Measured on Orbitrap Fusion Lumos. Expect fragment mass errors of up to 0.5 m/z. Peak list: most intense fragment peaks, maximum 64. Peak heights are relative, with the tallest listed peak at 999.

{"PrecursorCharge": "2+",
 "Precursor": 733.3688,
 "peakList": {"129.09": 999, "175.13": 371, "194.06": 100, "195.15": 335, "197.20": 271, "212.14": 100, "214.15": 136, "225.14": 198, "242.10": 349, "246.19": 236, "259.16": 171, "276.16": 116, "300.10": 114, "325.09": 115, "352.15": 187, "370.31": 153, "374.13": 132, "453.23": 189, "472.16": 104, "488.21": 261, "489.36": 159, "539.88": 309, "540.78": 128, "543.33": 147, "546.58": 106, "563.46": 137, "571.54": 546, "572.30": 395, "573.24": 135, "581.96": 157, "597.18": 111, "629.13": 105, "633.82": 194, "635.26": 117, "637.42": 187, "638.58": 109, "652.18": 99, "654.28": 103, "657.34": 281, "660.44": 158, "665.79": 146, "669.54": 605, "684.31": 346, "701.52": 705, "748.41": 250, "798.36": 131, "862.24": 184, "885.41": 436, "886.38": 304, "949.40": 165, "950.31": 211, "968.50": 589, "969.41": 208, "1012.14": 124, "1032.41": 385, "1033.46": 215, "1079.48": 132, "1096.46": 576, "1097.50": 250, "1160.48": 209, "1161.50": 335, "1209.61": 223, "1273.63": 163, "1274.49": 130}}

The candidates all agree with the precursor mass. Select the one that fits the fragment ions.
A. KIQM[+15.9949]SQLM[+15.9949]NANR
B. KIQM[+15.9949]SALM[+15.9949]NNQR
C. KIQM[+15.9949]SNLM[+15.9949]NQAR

Best fit: C

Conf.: 99%
Interpreted peaks: 175.13: y1 +R, 246.19: y2 +A, 374.13: y3 +Q, 488.21: y4 +N, 635.26: y5 +M[+15.9949], 748.41: y6 +L, 949.40: y8 +SN, 1096.46: y9 +M[+15.9949], 669.54: y11²⁺ +IQ, 242.10: b2 +KI, 370.31: b3 +Q, 1079.48: y9-NH3, 225.14: b2-NH3, 352.15: b3-H2O, 1273.63: b11-H2O, 214.15: a2, 1097.50: y9 13C, 1274.49: b11-H2O 13C